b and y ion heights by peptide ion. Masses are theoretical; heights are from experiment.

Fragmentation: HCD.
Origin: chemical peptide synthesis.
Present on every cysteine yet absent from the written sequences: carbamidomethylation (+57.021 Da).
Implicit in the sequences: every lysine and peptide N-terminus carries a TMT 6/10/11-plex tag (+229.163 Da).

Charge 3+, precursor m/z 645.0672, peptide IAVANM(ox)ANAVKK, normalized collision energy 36
343.254 100 b1
367.270 22 y2^2
376.276 60 y1
414.291 73 b2
416.805 24 y3^2
452.323 64 y4^2
509.345 24 y5^2
513.360 55 b3
544.863 29 y6^2
584.397 30 b4
698.440 19 b5
710.921 8 y9^2
733.534 18 y2
760.455 4 y10^2
779.463 3 b11^2
795.974 10 y11^2
832.602 8 y3
845.475 3 b6
903.639 7 y4
1017.682 6 y5
1088.719 3 y6

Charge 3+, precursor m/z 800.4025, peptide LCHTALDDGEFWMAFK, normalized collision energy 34
320.676 4 b3^2
343.254 6 b1
371.199 15 b4^2
376.276 39 y1
406.718 16 b5^2
463.260 12 b6^2
503.285 5 b2
520.773 20 b7^2
523.344 47 y2
578.287 26 b8^2
594.381 69 y3
606.798 30 b9^2
640.344 10 b3
671.319 100 b10^2
725.422 55 y4
741.392 7 b4
744.853 41 b11^2
812.429 9 b5
837.893 5 b12^2
903.413 3 b13^2
911.501 20 y5
925.513 5 b6
1040.540 4 b7
1058.569 5 y6
1155.567 3 b8
1212.588 1 b9
1341.631 4 b10
1488.699 3 b11

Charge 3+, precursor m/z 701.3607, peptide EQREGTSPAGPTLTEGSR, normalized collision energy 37
175.119 61 y1
262.151 5 y2
319.172 83 y3
322.190 19 b3^2
359.213 32 b1
386.711 12 b4^2
415.222 8 b5^2
430.727 17 y8^2
448.215 23 y4
465.746 16 b6^2
487.271 23 b2
494.757 6 y10^2
509.262 45 b7^2
543.283 26 y11^2
549.263 53 y5
557.788 16 b8^2
586.799 4 y12^2
593.307 48 b9^2
621.817 83 b10^2
637.323 1 y13^2
643.372 3 b3
662.347 40 y6
670.344 13 b11^2
720.868 79 b12^2
730.355 8 y15^2
763.394 60 y7
772.415 3 b4
777.410 34 b13^2
808.405 9 y16^2
827.934 23 b14^2
829.437 4 b5
860.447 68 y8
872.435 44 y17^2
892.455 30 b15^2
917.469 100 y9
920.966 14 b16^2
930.484 8 b6
964.482 31 b17^2
988.506 65 y10
1017.516 17 b7
1085.559 99 y11
1172.591 23 y12
1185.606 12 b9
1242.628 18 b10
1273.638 5 y13
1330.660 16 y14
1459.702 12 y15

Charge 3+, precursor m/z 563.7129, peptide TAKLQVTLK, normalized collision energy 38
331.218 20 b1
376.276 69 y1
380.260 34 b3^2
402.255 12 b2
436.802 32 b4^2
489.360 35 y2
500.831 100 b5^2
550.366 53 b6^2
590.407 74 y3
600.889 45 b7^2
644.442 16 y7^2
657.431 20 b8^2
679.960 28 y8^2
689.476 36 y4
759.513 14 b3
817.534 19 y5
872.597 4 b4
930.619 12 y6
1000.656 4 b5
1099.724 5 b6
1200.772 3 b7

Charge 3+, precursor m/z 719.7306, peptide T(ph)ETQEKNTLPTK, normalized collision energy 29
287.692 3 y3^2
376.276 13 y1
411.184 19 b1
477.323 4 y2
540.227 6 b2
574.376 100 y3
628.320 13 b6^2
630.408 28 y7^2
685.342 13 b7^2
694.929 12 y8^2
735.866 15 b8^2
758.959 9 y9^2
788.508 9 y5
792.408 42 b9^2
809.482 20 y10^2
874.004 34 y11^2
898.376 5 b5
902.551 7 y6